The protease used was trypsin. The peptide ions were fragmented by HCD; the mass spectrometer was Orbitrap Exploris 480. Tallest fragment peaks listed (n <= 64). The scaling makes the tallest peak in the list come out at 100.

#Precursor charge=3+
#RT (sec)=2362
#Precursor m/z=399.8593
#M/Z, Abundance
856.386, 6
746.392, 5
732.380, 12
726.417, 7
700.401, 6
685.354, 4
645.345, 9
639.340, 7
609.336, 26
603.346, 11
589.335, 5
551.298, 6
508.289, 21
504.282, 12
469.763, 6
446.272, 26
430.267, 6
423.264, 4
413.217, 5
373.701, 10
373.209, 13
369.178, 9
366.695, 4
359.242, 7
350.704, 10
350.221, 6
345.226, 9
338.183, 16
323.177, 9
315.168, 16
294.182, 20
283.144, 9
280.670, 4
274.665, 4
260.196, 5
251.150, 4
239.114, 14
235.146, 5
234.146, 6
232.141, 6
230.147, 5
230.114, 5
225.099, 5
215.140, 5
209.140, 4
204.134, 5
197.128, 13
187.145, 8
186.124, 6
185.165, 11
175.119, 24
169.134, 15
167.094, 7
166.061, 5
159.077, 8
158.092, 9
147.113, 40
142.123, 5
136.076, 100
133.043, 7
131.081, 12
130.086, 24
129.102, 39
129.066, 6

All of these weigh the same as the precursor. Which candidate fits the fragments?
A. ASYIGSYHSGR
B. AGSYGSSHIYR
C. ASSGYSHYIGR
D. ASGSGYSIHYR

Which one? C, ASSGYSHYIGR. How many b and y ions does each candidate match? 3 for A, 3 for B, 9 for C and 3 for D.

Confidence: very strong
Ion assignments: a2 at 131.081, Y immonium at 136.076, y1-NH3 at 158.092, b2 at 159.077, y1 at 175.119, y2 at 232.141, y5²⁺ at 323.177, y3 at 345.226, y6²⁺ at 366.695, y4 at 508.289, y5 at 645.345, y6 at 732.380
Likely interfering peptide: THVLHYSALR, charge 3, m/z 399.56; its peaks: b2 at 239.114, b3 at 338.183, y3 at 359.242, y4 at 446.272, y5 at 609.336, y6 at 746.392